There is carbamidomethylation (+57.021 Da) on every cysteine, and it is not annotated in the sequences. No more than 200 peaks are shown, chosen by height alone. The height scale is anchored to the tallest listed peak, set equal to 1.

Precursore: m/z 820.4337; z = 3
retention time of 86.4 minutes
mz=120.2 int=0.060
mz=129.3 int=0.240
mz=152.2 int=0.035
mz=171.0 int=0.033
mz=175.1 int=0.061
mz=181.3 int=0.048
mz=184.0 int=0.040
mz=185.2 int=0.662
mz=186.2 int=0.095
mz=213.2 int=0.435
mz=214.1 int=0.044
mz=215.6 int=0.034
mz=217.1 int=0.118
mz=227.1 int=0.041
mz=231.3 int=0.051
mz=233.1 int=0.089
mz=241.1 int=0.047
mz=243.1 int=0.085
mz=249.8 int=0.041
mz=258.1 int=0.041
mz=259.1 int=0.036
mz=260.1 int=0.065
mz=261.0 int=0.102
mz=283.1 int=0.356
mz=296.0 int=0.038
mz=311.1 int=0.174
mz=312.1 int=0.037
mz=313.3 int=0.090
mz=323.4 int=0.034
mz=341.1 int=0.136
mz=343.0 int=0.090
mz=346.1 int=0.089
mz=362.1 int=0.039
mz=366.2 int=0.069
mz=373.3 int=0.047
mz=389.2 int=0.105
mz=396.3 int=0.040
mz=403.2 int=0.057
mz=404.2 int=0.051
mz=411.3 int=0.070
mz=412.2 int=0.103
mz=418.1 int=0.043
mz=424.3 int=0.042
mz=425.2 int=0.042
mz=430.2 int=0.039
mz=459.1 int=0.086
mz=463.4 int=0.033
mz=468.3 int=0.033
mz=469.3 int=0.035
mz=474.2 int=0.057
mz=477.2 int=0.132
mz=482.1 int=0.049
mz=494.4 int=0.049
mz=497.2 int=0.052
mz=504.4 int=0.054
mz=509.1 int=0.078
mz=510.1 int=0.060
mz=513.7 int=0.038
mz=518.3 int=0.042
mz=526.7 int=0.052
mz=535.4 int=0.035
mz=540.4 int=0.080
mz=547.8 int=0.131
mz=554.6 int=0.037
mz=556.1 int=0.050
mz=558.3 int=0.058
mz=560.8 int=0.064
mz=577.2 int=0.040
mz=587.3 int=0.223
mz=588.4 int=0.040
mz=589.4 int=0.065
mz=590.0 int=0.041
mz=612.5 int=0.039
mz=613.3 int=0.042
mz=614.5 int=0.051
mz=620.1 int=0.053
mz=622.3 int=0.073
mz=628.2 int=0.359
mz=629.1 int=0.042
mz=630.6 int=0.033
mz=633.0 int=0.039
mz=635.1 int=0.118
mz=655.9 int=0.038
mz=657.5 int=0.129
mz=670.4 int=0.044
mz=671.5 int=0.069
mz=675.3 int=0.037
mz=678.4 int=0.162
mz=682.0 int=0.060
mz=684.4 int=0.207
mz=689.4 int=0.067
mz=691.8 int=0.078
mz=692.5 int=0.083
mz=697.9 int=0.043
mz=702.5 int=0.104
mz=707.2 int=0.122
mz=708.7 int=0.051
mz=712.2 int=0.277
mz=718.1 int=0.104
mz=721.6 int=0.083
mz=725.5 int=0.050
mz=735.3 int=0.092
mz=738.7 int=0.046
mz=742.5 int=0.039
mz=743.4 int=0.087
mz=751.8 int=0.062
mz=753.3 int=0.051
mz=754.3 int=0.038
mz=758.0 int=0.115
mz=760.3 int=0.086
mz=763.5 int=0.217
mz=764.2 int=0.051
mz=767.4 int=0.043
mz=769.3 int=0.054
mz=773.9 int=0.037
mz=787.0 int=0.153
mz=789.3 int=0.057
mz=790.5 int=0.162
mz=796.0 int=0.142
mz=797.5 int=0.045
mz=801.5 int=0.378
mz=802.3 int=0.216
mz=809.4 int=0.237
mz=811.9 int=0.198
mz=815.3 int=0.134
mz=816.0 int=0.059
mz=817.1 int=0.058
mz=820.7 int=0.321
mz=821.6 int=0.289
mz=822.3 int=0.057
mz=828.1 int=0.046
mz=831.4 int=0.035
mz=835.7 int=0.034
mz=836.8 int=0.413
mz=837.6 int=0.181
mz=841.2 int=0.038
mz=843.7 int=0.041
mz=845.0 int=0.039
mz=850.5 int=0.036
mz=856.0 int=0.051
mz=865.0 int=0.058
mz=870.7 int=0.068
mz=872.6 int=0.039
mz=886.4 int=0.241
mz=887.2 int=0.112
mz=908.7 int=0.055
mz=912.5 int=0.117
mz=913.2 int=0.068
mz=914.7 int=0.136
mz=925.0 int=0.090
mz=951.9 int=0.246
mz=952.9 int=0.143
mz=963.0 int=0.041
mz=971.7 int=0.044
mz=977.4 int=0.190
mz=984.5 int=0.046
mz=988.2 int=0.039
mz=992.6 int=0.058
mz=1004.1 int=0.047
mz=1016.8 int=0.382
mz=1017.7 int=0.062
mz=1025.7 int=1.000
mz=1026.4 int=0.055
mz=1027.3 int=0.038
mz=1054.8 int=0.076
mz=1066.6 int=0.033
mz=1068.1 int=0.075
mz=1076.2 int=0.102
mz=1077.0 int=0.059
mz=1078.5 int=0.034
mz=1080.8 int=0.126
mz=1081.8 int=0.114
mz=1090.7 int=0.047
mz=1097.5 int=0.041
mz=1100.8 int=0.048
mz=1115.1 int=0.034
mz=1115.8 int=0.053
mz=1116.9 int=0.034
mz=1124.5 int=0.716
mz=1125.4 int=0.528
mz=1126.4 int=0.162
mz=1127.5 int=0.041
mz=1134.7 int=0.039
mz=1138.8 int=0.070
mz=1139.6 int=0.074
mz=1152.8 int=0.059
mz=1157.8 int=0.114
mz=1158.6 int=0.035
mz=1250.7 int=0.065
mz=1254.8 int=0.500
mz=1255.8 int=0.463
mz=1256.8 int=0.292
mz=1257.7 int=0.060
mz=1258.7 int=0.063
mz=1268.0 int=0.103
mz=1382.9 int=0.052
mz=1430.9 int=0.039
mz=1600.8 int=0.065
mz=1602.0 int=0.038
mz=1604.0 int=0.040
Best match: LVSEEMVASMKPGSVLVDLAVER
Confidence: 0.99
PTMs: none
Monoisotopic mass: 2458.2811 Da
Precursor mass error: -0.8 ppm
Backbone bonds with an ion: 16 of 22
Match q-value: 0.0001
Observed mass: 2458.279 Da
Residues whose order the peaks leave open: L1-V2, S9-M10, S14-V15, L19-A20, V21-E22
Matched peaks: 175.1 [y1], 185.2 [a2], 213.2 [b2], 403.2 [y3], 540.4 [b5-H2O], 587.3 [y5], 588.4 [y5 13C], 628.2 [y12^2+], 684.4 [y6-H2O], 689.4 [b6], 702.5 [y6], 801.5 [y7], 836.8 [y16^2+], 886.4 [y17^2+], 914.7 [y8], 951.9 [y18^2+], 1080.8 [y20^2+], 1100.8 [y10], 1124.5 [y21^2+], 1157.8 [y11], 1158.6 [y11 13C], 1254.8 [y12], 1255.8 [y12 13C], 1382.9 [y13], 1600.8 [y15], 1602.0 [y15 13C]

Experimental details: Material from Methylorubrum extorquens PA1 was analysed. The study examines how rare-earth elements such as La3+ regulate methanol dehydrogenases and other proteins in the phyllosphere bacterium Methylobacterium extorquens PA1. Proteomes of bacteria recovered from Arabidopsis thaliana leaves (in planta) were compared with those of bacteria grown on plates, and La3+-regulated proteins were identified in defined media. Experimental condition: strain: PA1; material: bacterial cells; setting: in planta (Arabidopsis thaliana phyllosphere). Protease: trypsin. The spectra come from Orbitrap Fusion, and fragmentation was by HCD. Fragment m/z values are accurate only to about 0.5.